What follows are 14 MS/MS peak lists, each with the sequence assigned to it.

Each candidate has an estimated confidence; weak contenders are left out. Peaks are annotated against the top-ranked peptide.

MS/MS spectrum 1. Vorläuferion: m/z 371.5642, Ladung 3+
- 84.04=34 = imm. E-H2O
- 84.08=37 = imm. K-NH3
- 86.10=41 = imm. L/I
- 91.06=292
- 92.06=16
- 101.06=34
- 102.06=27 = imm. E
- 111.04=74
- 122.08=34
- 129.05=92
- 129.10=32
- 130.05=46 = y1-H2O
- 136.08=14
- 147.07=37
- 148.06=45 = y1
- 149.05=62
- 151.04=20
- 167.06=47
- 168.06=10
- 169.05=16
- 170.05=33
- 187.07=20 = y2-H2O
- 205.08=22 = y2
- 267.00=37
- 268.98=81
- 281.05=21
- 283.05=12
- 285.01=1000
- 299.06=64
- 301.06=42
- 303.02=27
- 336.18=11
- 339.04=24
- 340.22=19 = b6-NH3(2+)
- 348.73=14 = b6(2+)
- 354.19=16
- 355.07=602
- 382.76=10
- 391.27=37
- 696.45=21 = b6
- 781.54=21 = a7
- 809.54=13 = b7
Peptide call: KALRLNLVGE (prob. 90%)
Modified residues: none | Calculated monoisotopic mass: 1111.6713 Da | Bond coverage: 4 of 9 | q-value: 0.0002

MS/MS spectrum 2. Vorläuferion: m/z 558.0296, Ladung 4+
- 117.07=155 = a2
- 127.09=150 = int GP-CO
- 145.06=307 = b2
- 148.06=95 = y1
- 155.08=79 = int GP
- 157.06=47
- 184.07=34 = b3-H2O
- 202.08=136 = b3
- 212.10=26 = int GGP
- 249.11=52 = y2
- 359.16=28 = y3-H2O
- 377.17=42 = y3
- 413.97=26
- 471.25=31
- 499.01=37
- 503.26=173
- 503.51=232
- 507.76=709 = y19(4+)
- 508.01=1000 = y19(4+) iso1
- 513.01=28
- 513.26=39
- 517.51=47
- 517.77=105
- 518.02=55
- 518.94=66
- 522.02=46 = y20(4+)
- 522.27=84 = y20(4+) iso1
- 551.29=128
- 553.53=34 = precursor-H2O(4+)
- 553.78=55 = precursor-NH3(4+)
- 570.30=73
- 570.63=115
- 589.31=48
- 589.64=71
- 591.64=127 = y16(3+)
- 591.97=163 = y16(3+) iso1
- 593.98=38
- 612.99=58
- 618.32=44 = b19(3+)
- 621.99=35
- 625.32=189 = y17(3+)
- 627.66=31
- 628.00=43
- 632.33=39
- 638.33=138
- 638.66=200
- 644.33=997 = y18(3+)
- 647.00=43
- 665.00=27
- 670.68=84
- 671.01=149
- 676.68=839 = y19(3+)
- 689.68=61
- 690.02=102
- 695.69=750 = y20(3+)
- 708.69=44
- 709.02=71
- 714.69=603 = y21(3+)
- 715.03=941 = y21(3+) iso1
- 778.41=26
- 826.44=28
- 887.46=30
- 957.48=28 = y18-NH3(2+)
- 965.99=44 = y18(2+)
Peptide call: SGGPGTSAASARRKPRAEDQTE (prob. 90%)
Modified residues: none | Calculated monoisotopic mass: 2228.0894 Da | Bond coverage: 9 of 21 | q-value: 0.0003

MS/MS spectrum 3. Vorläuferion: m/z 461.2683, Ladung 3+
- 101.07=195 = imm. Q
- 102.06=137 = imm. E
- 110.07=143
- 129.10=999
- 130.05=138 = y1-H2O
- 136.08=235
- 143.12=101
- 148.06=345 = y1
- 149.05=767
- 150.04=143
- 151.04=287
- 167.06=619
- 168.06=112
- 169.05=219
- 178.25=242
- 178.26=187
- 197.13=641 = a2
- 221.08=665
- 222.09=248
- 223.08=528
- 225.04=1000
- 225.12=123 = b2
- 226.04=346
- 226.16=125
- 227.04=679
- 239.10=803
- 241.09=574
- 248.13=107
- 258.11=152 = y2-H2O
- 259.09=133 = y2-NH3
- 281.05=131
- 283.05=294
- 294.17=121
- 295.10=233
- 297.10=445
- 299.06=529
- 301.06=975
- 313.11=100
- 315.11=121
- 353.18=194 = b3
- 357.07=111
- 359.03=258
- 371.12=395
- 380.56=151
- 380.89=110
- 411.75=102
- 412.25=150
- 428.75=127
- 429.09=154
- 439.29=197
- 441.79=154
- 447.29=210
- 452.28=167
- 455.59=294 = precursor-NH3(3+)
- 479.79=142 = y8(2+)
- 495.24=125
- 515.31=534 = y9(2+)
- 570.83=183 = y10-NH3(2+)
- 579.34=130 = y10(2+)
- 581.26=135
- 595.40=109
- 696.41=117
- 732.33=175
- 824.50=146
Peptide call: [-17.0265]-QIQAKRAAKKQE (prob. 90%)
Modified residues: cyclisation to pyroglutamate on the N-terminus | Calculated monoisotopic mass: 1380.7837 Da | Bond coverage: 4 of 11 | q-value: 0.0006

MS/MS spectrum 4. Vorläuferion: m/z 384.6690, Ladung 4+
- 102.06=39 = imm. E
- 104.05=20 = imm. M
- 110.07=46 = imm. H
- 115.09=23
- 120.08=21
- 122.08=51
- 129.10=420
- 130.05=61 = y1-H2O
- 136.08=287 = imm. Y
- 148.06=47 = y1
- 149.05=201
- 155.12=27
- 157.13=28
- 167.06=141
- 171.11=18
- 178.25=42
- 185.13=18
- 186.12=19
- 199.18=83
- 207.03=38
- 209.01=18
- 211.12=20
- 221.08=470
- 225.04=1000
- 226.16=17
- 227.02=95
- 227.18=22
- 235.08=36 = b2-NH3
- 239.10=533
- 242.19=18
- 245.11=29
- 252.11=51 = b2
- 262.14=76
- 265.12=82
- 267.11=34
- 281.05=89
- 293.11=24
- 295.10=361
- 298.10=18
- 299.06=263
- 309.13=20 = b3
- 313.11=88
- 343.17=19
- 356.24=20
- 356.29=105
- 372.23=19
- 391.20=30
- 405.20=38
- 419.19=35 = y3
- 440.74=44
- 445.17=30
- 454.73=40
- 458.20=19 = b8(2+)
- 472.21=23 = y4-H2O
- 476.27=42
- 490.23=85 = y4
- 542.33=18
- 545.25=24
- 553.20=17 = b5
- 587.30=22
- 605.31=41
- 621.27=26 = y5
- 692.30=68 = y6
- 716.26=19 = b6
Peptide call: NHGEDYKAMARDE (prob. 90%)
Modified residues: none | Calculated monoisotopic mass: 1534.6471 Da | Bond coverage: 9 of 12 | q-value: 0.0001

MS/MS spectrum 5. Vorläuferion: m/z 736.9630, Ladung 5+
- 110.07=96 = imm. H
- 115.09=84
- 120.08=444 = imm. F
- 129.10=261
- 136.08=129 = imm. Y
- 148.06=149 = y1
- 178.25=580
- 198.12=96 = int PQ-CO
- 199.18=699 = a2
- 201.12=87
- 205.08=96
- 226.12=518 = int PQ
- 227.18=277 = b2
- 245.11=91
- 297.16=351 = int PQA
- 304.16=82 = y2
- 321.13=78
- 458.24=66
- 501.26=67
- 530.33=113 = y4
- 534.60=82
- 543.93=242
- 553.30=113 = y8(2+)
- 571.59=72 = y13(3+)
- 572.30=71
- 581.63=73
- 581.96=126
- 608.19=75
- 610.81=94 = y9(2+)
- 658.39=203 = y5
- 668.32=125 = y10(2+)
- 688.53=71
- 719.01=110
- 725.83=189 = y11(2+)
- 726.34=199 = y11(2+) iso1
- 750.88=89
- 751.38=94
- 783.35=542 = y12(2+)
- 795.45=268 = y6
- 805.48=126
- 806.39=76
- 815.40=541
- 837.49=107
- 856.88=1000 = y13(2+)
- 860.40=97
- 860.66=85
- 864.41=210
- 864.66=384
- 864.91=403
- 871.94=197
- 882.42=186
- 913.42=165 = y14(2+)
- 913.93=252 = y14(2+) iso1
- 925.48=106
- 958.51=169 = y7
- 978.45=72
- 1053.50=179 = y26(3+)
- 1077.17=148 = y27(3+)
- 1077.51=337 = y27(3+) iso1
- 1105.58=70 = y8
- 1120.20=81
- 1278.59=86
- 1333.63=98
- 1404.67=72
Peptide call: ILPQAPANAHLKDLDEEIFDDDDFYHQLLRE (prob. 99%)
Modified residues: none | Calculated monoisotopic mass: 3679.7795 Da | Bond coverage: 16 of 30 | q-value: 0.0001

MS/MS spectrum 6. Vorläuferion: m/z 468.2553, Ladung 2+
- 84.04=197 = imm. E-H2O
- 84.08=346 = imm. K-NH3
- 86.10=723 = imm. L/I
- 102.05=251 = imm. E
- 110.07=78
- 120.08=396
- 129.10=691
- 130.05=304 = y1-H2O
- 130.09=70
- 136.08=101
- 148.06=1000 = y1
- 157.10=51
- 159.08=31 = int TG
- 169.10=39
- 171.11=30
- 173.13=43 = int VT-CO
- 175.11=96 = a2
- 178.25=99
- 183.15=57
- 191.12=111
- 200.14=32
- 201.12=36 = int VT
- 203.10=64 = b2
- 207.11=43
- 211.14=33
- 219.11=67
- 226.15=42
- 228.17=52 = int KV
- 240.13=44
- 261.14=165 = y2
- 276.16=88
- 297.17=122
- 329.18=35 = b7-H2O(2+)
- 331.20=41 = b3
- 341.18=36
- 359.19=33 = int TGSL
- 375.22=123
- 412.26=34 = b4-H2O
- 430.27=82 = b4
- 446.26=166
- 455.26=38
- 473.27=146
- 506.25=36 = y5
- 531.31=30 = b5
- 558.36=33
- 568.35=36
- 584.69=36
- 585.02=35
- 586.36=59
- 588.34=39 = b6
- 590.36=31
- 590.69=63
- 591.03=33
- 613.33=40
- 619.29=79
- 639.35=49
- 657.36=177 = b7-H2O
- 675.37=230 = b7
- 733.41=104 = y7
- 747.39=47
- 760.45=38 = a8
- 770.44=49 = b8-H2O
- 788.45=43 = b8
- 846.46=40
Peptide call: TTKVTGSLE (prob. 99%)
Modified residues: none | Calculated monoisotopic mass: 934.4971 Da | Bond coverage: 7 of 8 | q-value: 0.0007

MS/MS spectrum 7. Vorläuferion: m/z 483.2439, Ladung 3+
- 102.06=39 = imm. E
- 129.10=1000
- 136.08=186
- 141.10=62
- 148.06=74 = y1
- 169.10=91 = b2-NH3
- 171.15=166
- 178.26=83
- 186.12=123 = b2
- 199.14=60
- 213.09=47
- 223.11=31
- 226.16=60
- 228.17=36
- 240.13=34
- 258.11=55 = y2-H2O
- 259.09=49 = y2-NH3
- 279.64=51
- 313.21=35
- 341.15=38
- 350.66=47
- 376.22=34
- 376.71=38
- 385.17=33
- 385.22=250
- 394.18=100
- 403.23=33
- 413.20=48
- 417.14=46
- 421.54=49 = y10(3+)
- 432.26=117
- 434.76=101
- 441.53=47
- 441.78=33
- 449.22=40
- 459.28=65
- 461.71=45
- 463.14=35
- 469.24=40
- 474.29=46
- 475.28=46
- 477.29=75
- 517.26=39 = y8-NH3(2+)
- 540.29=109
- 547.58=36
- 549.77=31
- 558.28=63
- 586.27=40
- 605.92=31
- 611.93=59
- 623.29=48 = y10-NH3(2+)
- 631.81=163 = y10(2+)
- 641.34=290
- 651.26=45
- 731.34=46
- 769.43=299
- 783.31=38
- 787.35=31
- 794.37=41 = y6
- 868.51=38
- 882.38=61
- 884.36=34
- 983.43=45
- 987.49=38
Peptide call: GKPDQKFDQKQE (prob. 90%)
Modified residues: none | Calculated monoisotopic mass: 1446.7103 Da | Bond coverage: 3 of 11 | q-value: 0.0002

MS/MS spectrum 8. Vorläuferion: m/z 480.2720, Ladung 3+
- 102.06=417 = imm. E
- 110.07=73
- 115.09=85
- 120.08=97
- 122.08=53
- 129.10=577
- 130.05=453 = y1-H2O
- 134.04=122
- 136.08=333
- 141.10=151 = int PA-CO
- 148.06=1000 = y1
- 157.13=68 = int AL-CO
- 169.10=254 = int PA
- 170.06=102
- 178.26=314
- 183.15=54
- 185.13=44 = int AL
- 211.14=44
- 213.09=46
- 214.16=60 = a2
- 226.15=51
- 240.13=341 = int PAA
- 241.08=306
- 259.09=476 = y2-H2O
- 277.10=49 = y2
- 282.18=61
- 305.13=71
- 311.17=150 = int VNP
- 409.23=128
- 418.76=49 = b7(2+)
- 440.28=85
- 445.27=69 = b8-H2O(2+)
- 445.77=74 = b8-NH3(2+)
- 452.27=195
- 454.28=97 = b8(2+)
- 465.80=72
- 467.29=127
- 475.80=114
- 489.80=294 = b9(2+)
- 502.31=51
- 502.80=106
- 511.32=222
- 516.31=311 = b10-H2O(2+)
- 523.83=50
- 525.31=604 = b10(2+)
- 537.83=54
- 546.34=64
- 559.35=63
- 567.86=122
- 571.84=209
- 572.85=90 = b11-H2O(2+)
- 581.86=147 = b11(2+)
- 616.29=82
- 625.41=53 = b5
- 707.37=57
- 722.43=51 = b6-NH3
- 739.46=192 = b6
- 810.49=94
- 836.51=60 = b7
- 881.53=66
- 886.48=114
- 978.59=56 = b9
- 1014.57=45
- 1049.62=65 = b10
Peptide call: QLRKVNPAAALEE (prob. 99%)
Modified residues: none | Calculated monoisotopic mass: 1437.7940 Da | Bond coverage: 8 of 12 | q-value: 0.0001

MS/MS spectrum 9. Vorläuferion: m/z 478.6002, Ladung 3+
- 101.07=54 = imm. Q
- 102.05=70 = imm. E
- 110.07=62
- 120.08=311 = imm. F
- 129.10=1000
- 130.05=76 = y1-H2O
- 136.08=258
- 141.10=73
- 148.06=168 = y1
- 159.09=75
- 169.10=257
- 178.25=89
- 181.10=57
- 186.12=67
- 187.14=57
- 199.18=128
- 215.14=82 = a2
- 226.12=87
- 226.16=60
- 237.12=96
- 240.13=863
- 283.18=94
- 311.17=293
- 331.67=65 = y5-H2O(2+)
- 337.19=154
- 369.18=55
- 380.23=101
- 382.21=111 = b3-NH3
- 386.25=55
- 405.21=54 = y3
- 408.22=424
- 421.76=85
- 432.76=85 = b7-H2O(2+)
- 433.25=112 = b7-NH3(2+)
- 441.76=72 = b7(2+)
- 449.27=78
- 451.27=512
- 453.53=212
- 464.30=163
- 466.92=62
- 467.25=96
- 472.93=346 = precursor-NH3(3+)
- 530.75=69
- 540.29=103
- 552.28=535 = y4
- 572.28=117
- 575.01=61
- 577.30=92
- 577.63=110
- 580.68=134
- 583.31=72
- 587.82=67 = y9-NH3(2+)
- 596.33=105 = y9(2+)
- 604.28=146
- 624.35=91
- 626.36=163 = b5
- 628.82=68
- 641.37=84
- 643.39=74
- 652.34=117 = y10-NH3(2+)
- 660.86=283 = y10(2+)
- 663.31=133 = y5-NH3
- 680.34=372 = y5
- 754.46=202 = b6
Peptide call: LERLNKQFRTE (prob. 99%)
Modified residues: none | Calculated monoisotopic mass: 1432.7787 Da | Bond coverage: 7 of 10 | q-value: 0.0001

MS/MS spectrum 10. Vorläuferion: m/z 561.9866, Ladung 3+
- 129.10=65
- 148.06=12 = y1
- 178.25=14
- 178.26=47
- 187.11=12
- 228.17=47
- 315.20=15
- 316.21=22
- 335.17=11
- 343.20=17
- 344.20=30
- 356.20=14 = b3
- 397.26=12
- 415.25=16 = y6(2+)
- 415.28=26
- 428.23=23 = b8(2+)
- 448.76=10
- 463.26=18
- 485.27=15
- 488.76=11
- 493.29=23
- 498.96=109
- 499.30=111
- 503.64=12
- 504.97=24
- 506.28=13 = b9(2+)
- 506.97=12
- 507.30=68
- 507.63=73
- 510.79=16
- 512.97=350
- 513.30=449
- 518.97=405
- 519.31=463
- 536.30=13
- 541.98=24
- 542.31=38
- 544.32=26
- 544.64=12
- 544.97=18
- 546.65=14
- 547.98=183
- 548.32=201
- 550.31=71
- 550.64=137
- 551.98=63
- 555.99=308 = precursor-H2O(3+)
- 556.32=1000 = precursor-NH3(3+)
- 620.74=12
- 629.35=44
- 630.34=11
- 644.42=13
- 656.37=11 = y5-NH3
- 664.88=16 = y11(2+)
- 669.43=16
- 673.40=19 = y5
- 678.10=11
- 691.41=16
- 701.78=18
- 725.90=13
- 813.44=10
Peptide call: AQRANASRRKLQRE (prob. 90%)
Modified residues: none | Calculated monoisotopic mass: 1682.9401 Da | Bond coverage: 4 of 13 | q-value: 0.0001

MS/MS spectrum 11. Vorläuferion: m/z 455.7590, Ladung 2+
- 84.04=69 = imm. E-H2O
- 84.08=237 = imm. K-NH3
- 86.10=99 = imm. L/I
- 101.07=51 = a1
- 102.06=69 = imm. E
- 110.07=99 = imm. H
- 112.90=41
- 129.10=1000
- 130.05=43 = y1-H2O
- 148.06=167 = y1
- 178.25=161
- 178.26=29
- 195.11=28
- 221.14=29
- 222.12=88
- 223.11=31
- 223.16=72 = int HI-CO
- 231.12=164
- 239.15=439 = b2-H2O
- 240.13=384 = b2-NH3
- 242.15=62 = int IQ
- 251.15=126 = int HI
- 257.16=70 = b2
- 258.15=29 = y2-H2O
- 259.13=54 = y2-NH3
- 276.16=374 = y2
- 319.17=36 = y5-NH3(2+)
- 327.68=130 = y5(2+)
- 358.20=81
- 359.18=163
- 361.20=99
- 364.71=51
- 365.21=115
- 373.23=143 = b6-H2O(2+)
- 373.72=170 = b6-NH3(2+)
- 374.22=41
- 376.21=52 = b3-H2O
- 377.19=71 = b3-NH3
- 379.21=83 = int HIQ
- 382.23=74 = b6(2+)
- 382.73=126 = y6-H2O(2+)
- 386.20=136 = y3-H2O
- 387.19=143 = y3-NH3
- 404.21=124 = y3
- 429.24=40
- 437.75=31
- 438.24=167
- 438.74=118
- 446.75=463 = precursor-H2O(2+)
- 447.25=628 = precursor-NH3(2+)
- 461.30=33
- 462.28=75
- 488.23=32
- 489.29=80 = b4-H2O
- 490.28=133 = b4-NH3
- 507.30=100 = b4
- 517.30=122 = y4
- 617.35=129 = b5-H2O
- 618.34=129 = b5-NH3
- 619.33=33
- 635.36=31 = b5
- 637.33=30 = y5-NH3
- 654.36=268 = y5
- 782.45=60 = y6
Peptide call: QKHIQKE (prob. 99%)
Modified residues: none | Calculated monoisotopic mass: 909.5032 Da | Bond coverage: 6 of 6 | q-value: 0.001

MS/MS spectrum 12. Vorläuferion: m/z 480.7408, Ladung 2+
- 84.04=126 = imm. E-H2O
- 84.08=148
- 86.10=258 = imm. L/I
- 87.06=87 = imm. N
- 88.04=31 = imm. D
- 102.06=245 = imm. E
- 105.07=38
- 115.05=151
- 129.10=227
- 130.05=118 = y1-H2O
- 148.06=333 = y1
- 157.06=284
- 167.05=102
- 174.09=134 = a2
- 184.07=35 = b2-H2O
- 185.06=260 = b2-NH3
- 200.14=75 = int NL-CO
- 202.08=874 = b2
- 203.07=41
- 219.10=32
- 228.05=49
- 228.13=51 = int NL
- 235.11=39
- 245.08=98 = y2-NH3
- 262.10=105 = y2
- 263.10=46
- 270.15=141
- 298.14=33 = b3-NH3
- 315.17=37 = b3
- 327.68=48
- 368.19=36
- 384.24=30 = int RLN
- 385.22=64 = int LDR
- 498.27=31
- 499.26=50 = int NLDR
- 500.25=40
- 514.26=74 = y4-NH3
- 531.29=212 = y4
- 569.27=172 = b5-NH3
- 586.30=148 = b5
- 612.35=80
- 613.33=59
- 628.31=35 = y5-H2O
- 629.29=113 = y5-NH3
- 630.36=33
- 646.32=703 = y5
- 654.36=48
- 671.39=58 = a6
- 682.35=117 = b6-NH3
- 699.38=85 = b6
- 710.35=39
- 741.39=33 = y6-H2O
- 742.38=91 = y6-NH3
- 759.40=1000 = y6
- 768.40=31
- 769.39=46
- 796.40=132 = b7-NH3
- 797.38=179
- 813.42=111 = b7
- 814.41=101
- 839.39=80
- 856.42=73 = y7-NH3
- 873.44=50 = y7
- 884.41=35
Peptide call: SNLDRLNE (prob. 99%)
Modified residues: none | Calculated monoisotopic mass: 959.4672 Da | Bond coverage: 7 of 7 | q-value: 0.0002

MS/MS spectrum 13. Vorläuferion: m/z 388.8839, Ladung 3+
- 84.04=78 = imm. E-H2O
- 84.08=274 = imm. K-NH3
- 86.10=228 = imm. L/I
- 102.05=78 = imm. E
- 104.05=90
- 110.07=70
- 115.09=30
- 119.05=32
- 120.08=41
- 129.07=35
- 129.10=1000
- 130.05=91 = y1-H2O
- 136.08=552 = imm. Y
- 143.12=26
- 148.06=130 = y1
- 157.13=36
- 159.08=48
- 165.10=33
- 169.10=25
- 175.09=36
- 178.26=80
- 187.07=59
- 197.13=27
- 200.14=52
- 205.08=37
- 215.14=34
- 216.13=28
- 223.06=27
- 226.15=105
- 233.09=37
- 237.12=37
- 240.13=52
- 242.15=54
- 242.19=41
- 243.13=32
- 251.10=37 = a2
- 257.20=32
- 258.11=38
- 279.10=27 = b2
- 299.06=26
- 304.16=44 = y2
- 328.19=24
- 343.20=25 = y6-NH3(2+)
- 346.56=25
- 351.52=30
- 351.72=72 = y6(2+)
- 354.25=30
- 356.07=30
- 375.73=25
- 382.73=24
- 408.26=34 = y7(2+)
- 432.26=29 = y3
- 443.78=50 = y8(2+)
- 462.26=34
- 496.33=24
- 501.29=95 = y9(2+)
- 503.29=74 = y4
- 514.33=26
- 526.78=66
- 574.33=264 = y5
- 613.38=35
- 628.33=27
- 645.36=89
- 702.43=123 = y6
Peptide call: YDALKAAKRE (prob. 99%)
Modified residues: none | Calculated monoisotopic mass: 1163.6299 Da | Bond coverage: 9 of 9 | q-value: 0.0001

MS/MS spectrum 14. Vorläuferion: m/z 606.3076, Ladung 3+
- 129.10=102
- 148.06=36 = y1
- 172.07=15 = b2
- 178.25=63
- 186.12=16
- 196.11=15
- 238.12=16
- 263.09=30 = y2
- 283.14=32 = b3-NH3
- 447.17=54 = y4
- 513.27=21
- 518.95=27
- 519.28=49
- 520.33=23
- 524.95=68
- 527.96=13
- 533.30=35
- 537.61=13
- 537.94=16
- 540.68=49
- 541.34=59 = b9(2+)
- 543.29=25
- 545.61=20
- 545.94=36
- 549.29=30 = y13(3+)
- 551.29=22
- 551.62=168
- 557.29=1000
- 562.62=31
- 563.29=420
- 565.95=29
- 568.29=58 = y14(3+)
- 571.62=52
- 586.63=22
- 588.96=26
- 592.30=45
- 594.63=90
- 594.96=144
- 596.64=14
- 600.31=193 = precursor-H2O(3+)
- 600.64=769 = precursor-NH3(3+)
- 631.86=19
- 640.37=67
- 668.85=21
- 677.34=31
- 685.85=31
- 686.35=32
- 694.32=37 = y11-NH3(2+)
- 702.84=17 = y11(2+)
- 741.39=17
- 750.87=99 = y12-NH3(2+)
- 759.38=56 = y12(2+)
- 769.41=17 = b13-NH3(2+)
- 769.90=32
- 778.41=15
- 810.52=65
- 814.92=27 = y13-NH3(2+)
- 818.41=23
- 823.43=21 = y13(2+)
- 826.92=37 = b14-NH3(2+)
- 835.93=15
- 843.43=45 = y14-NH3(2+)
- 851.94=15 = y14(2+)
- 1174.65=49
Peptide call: NGKISRLRREC[+57.0215]PSDE (prob. 99%)
Modified residues: carbamidomethylation on C11 | Calculated monoisotopic mass: 1815.9010 Da | Bond coverage: 8 of 14 | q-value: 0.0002

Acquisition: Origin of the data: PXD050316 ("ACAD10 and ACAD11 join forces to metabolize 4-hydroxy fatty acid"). Organism: Homo sapiens. The study examines how ACAD10 and ACAD11 metabolize 4-hydroxy fatty acids and how ACAD10 is internally cleaved during maturation. This dataset contains proteomic analysis of HA-tagged ACAD10 pulled down from HepG2 cells, used to map the internal cleavage site of ACAD10 by searching with trypsin or GluC (semi-specific) digestion settings. Sample details: material: cell lysate affinity pull-down; extract: anti-HA pull-down. Enzymatic digestion was performed using Glu-C. The mass spectrometer used was Orbitrap Fusion Lumos, with HCD as the fragmentation method.